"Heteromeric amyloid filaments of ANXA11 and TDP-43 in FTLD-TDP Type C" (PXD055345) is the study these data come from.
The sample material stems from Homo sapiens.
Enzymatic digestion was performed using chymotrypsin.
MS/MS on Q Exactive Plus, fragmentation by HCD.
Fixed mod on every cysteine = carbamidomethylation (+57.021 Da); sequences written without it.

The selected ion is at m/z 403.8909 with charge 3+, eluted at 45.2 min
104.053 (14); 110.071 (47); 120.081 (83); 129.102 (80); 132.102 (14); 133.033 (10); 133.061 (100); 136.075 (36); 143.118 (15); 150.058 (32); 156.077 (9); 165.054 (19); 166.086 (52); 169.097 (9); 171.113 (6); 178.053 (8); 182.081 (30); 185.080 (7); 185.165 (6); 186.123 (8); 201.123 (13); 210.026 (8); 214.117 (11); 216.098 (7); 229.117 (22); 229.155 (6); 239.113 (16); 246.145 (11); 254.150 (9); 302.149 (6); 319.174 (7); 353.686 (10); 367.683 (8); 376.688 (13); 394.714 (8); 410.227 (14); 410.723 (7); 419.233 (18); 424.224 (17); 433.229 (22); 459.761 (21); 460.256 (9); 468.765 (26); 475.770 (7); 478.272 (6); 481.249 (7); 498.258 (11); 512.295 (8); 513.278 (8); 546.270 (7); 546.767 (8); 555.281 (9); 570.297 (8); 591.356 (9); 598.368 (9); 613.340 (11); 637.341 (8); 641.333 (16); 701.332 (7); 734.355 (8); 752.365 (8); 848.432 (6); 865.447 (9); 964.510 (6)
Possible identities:
- HTGGKGVDLVLN - 99%
Mods: none
Chemical formula: C52H88N16O17
Theoretical neutral mass: 1208.6513 Da
Precursor mass error: -0.4 ppm
Share of listed intensity explained: 31%
Backbone bonds with an ion: 7 of 11
Source protein: Fatty acid synthase (FASN, P49327)
Position in protein: 1735-1746
Labelled peaks: H immonium 110.071; y1 133.061; int(TGG) 216.098; y2-NH3 229.117; b2 239.113; y2 246.145; b7^2+ 319.174; b8-H2O^2+ 367.683; b8^2+ 376.688; b9-H2O^2+ 424.224; b9^2+ 433.229; b5 481.249; b7 637.341; b8-H2O 734.355; b8 752.365; b9-NH3 848.432; b9 865.447; b10 964.510